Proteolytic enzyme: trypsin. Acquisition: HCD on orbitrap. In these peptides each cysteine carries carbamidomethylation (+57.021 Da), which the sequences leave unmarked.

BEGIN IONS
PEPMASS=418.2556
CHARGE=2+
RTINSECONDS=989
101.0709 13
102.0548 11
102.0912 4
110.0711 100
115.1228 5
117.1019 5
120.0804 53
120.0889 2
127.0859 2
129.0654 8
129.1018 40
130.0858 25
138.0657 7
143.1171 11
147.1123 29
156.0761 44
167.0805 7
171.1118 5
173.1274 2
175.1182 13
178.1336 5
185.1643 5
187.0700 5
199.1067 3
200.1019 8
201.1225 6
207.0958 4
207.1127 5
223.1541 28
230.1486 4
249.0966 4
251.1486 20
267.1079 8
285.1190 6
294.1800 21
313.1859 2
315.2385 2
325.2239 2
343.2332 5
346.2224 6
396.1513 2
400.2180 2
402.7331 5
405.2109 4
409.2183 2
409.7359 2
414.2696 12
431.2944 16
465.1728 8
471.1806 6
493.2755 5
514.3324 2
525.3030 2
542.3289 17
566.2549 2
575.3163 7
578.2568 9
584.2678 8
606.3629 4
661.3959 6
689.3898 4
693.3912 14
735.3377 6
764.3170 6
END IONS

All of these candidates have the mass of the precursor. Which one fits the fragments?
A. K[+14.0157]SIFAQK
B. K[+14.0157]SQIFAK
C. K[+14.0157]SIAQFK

Answer C: K[+14.0157]SIAQFK.

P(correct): 90%
Interpreted peaks: y1 +K 147.1123, y2 +F 294.1800, y4 +AQ 493.2755, y5 +I 606.3629, y6 +S 693.3912, b2 +K[+14.0157]S 230.1486, b3 +I 343.2332, b4 +A 414.2696, b5 +Q 542.3289, b6 +F 689.3898, y1-H2O 129.1018, y1-NH3 130.0858, y3-NH3 405.2109, b3-H2O 325.2239, b5-NH3 525.3030, a1 115.1228, a3 315.2385, a5 514.3324, internal IAQ 313.1859, internal SIAQ 400.2180, imm(Q) 101.0709, imm(F) 120.0804